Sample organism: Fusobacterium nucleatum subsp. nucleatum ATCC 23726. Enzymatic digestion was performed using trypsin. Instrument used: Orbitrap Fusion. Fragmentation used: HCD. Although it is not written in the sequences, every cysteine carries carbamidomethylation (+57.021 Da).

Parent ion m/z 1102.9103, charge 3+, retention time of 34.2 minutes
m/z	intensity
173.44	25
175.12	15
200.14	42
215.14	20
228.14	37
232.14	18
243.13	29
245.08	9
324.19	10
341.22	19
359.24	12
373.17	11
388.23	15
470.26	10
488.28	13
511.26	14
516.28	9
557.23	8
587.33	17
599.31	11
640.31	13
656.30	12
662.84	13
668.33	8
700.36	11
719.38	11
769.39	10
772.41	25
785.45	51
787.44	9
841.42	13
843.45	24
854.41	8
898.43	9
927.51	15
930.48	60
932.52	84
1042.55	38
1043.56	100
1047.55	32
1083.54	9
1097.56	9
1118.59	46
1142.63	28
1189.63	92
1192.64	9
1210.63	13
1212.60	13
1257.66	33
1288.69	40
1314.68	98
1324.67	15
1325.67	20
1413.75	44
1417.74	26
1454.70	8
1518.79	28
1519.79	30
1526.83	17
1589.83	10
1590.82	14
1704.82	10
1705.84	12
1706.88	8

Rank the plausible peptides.
NILEETKVDPANIDEVIVGN[Deamidated]VLSAGQAQGVGR (prob. 0.99)

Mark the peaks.
175.12 is y1 | 200.14 is a2 | 215.14 is internal LE-CO | 228.14 is b2 | 232.14 is y2 | 243.13 is internal LE | 245.08 is internal DE | 324.19 is b3-NH3 | 341.22 is b3 | 388.23 is y4 | 470.26 is b4 | 511.26 is internal PANID | 516.28 is y5 | 587.33 is y6 | 599.31 is b5 | 662.84 is b12^2+ | 700.36 is b6 | 719.38 is b13^2+ | 772.41 is y8 | 841.42 is b15^2+ | 843.45 is y9 | 927.51 is b8 | 930.48 is y10 | 1042.55 is b9 | 1043.56 is y11 | 1142.63 is y12 | 1192.64 is b11-H2O | 1210.63 is b11 | 1257.66 is y13 | 1314.68 is y14 | 1324.67 is b12 | 1325.67 is b12 isotope | 1413.75 is y15 | 1526.83 is y16

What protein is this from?
Acetyl-CoA C-acetyltransferase (atoB, D5RE94), residues 36 to 67.

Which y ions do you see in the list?
y1, y2, y4, y5, y6, y8, y9, y10, y11, y12, y13, y14, y15 and y16.